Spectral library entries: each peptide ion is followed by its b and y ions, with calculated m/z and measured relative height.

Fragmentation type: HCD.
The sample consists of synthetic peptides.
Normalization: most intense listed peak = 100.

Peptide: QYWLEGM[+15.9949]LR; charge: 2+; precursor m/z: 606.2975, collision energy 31
    mz 1083.529 abund 6 [y8]
    mz 920.466 abund 84 [y7]
    mz 734.387 abund 81 [y6]
    mz 621.302 abund 100 [y5]
    mz 492.260 abund 69 [y4]
    mz 478.208 abund 17 [b3]
    mz 460.737 abund 4 [y7^2]
    mz 435.238 abund 2 [y3]
    mz 367.697 abund 2 [y6^2]
    mz 292.129 abund 26 [b2]
    mz 288.203 abund 14 [y2]
    mz 175.119 abund 13 [y1]

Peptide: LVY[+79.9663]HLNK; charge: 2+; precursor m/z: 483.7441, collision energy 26
    mz 853.397 abund 25 [y6]
    mz 820.375 abund 13 [b6]
    mz 754.328 abund 100 [y5]
    mz 706.332 abund 11 [b5]
    mz 593.248 abund 11 [b4]
    mz 511.299 abund 12 [y4]
    mz 456.189 abund 9 [b3]
    mz 427.202 abund 42 [y6^2]
    mz 410.691 abund 4 [b6^2]
    mz 377.668 abund 21 [y5^2]
    mz 374.240 abund 8 [y3]
    mz 261.156 abund 16 [y2]
    mz 213.160 abund 27 [b2]
    mz 147.113 abund 14 [y1]

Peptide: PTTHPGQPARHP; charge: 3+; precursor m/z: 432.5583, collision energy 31
    mz 1043.538 abund 2 [b10]
    mz 859.453 abund 57 [y8]
    mz 762.401 abund 40 [y7]
    mz 719.347 abund 6 [b7]
    mz 705.379 abund 7 [y6]
    mz 599.807 abund 25 [y11^2]
    mz 591.289 abund 14 [b6]
    mz 590.802 abund 6 [b11^2]
    mz 577.320 abund 100 [y5]
    mz 549.284 abund 4 [y10^2]
    mz 534.267 abund 2 [b5]
    mz 522.273 abund 7 [b10^2]
    mz 498.760 abund 8 [y9^2]
    mz 480.268 abund 31 [y4]
    mz 437.214 abund 28 [b4]
    mz 430.230 abund 25 [y8^2]
    mz 381.704 abund 13 [y7^2]
    mz 360.177 abund 8 [b7^2]
    mz 300.155 abund 3 [b3]
    mz 296.148 abund 14 [b6^2]
    mz 289.164 abund 15 [y5^2]
    mz 267.637 abund 3 [b5^2]
    mz 253.130 abund 5 [y2]
    mz 240.638 abund 4 [y4^2]
    mz 199.108 abund 8 [b2]
    mz 116.071 abund 36 [y1]

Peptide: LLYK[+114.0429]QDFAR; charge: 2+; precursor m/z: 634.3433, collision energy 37
    mz 1154.595 abund 15 [y8]
    mz 1041.511 abund 100 [y7]
    mz 878.448 abund 64 [y6]
    mz 636.310 abund 80 [y5]
    mz 521.259 abund 12 [y7^2]
    mz 508.251 abund 28 [y4]
    mz 439.728 abund 8 [y6^2]
    mz 393.224 abund 43 [y3]
    mz 246.156 abund 8 [y2]
    mz 227.175 abund 26 [b2]
    mz 175.119 abund 20 [y1]

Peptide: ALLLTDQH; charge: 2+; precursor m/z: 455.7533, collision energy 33
    mz 726.378 abund 55 [y6]
    mz 613.294 abund 77 [y5]
    mz 500.210 abund 100 [y4]
    mz 399.162 abund 30 [y3]
    mz 307.151 abund 1 [y5^2]
    mz 298.213 abund 27 [b3]
    mz 284.135 abund 30 [y2]
    mz 185.128 abund 100 [b2]
    mz 156.077 abund 86 [y1]

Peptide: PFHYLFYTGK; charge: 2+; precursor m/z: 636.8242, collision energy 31
    mz 1175.588 abund 9 [y9]
    mz 1126.536 abund 3 [b9]
    mz 1069.514 abund 2 [b8]
    mz 1028.520 abund 34 [y8]
    mz 968.466 abund 6 [b7]
    mz 891.461 abund 57 [y7]
    mz 805.403 abund 14 [b6]
    mz 728.398 abund 35 [y6]
    mz 658.335 abund 11 [b5]
    mz 615.314 abund 25 [y5]
    mz 588.298 abund 21 [y9^2]
    mz 545.251 abund 12 [b4]
    mz 514.764 abund 100 [y8^2]
    mz 468.245 abund 22 [y4]
    mz 403.205 abund 1 [b6^2]
    mz 382.187 abund 35 [b3]
    mz 305.182 abund 35 [y3]
    mz 245.128 abund 12 [b2]
    mz 204.134 abund 34 [y2]
    mz 147.113 abund 15 [y1]

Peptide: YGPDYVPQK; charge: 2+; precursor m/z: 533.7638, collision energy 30
    mz 903.457 abund 25 [y8]
    mz 846.436 abund 17 [y7]
    mz 749.383 abund 26 [y6]
    mz 695.304 abund 4 [b6]
    mz 634.356 abund 18 [y5]
    mz 596.235 abund 2 [b5]
    mz 471.293 abund 11 [y4]
    mz 452.232 abund 10 [y8^2]
    mz 433.172 abund 5 [b4]
    mz 423.721 abund 100 [y7^2]
    mz 372.224 abund 79 [y3]
    mz 275.171 abund 3 [y2]
    mz 221.092 abund 12 [b2]
    mz 147.113 abund 8 [y1]

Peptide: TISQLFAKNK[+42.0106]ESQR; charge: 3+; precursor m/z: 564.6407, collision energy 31
    mz 1262.685 abund 4 [y10]
    mz 1149.601 abund 10 [y9]
    mz 1002.533 abund 12 [y8]
    mz 931.496 abund 9 [y7]
    mz 803.401 abund 17 [y6]
    mz 795.934 abund 2 [y13^2]
    mz 739.392 abund 100 [y12^2]
    mz 695.875 abund 4 [y11^2]
    mz 689.358 abund 6 [y5]
    mz 631.846 abund 23 [y10^2]
    mz 575.304 abund 21 [y9^2]
    mz 519.252 abund 5 [y4]
    mz 502.282 abund 2 [b9^2]
    mz 501.770 abund 9 [y8^2]
    mz 466.251 abund 7 [y7^2]
    mz 390.210 abund 5 [y3]
    mz 302.171 abund 1 [b3]
    mz 215.139 abund 12 [b2]
    mz 175.119 abund 2 [y1]

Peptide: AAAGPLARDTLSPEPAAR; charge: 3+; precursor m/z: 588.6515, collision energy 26
    mz 1124.606 abund 16 [b12]
    mz 1037.574 abund 10 [b11]
    mz 941.505 abund 1 [y9]
    mz 924.490 abund 5 [b10]
    mz 846.955 abund 4 [y17^2]
    mz 840.457 abund 3 [y8]
    mz 823.442 abund 3 [b9]
    mz 811.436 abund 100 [y16^2]
    mz 775.918 abund 83 [y15^2]
    mz 747.407 abund 78 [y14^2]
    mz 727.373 abund 26 [y7]
    mz 698.881 abund 6 [y13^2]
    mz 675.854 abund 2 [b14^2]
    mz 642.339 abund 11 [y12^2]
    mz 640.341 abund 73 [y6]
    mz 606.820 abund 4 [y11^2]
    mz 562.807 abund 9 [b12^2]
    mz 552.314 abund 1 [b7]
    mz 543.289 abund 7 [y5]
    mz 519.291 abund 5 [b11^2]
    mz 481.277 abund 2 [b6]
    mz 471.256 abund 1 [y9^2]
    mz 462.749 abund 4 [b10^2]
    mz 414.246 abund 39 [y4]
    mz 364.190 abund 21 [y7^2]
    mz 320.674 abund 51 [y6^2]
    mz 271.140 abund 14 [b4]
    mz 214.119 abund 11 [b3]
    mz 207.627 abund 3 [y4^2]
    mz 175.119 abund 4 [y1]
    mz 143.081 abund 27 [b2]